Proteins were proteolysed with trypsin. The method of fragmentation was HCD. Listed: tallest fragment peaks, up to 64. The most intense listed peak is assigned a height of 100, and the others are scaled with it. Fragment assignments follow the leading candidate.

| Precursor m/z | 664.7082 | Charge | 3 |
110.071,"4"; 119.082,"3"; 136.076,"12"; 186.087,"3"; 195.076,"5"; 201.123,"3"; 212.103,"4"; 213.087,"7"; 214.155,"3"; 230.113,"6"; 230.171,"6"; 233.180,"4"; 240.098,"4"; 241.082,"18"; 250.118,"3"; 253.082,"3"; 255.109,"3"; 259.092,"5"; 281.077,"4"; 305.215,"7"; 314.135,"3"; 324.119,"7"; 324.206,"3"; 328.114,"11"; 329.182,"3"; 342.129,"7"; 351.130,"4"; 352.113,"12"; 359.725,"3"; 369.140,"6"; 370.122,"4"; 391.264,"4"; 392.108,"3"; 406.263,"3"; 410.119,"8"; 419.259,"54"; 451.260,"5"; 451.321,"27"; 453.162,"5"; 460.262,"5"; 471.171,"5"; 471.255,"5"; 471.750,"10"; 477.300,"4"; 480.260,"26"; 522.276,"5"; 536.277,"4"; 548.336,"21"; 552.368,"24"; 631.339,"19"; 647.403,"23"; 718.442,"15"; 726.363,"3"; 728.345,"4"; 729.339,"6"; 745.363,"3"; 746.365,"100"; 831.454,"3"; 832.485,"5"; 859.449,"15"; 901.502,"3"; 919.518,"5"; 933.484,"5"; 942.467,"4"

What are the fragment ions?
| m/z | ion |
|---|---|
| 451.32 | y1 |
| 552.37 | y2 |
| 647.40 | b4 |
| 548.34 | b3 |
| 718.44 | b5 |
| 136.08 | immonium Y |
| 305.22 | whole tag |
| 832.49 | b6 |
| 919.52 | b7 |
| 477.30 | b2 |
| 406.26 | b1 |
| 901.50 | b7-18 |

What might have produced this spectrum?
(tmtpro)-TAAVANSMNYLTK(tmtpro)
Posterior probability: 0.99

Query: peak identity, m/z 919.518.
For m/z 919.518, the assignment is b7: the first 7 residues (TAAVANS), charge 1+.

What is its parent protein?
UDP-glucose:glycoprotein glucosyltransferase 1 (UGGT1, Q9NYU2), residues 732 to 744.

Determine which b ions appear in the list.
b1, b2, b3, b4, b5, b6 and b7.

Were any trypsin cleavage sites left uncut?
Missed cleavages: none.